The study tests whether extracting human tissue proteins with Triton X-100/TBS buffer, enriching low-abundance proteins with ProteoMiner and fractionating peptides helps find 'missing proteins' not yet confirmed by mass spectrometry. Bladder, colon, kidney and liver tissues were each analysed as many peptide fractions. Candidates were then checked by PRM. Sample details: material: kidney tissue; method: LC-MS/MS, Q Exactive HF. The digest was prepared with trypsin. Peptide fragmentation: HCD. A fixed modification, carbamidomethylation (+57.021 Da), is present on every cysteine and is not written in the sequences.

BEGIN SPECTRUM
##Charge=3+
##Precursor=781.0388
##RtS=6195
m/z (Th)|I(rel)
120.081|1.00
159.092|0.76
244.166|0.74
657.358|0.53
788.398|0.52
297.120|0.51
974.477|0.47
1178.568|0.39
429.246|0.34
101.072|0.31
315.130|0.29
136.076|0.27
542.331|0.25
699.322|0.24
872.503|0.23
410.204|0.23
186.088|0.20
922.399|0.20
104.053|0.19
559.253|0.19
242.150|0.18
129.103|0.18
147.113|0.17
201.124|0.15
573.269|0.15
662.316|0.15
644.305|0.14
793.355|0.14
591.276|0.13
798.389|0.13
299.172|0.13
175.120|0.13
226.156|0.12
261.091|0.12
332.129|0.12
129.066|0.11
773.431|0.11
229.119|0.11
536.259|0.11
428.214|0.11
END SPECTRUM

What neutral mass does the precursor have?
That works out to 2340.095 Da: (m/z − 1.00728) × 3.

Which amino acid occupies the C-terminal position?
Lysine [K].

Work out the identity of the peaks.
101.072 [imm(Q)], 104.053 [imm(M)], 120.081 [imm(F)], 129.103 [y1-H2O], 136.076 [imm(Y)], 147.113 [y1], 159.092 [imm(W)], 186.088 [internal GQ], 201.124 [internal DI-CO], 226.156 [y2-H2O], 229.119 [internal DI], 242.150 [internal QL], 244.166 [y2], 261.091 [internal ME], 297.120 [b3-H2O], 299.172 [internal GQL], 315.130 [b3], 332.129 [internal AME], 410.204 [b4-H2O], 428.214 [b4], 429.246 [y4], 542.331 [y5], 573.269 [b5-H2O], 591.276 [b5], 644.305 [b6-H2O], 657.358 [y6], 662.316 [b6], 788.398 [y7], 793.355 [b7], 922.399 [b8], 974.477 [y8], 1178.568 [y10]

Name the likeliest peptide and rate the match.
EGQLYAMELQGFWMDIGQPK
Probability: 0.99

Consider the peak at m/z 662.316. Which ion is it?
At m/z 662.316: b6, corresponding to the first 6 residues (EGQLYA), charge 1+.

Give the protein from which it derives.
Mannose-1-phosphate guanylyltransferase catalytic subunit beta (GMPPB, Q9Y5P6), residues 204 to 223.

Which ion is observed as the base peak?
The peak at m/z 120.081 is assigned to imm(F), which represents the immonium ion of phenylalanine.

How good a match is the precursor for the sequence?
The mass error is +1.2 ppm, as the calculated m/z is 781.0379.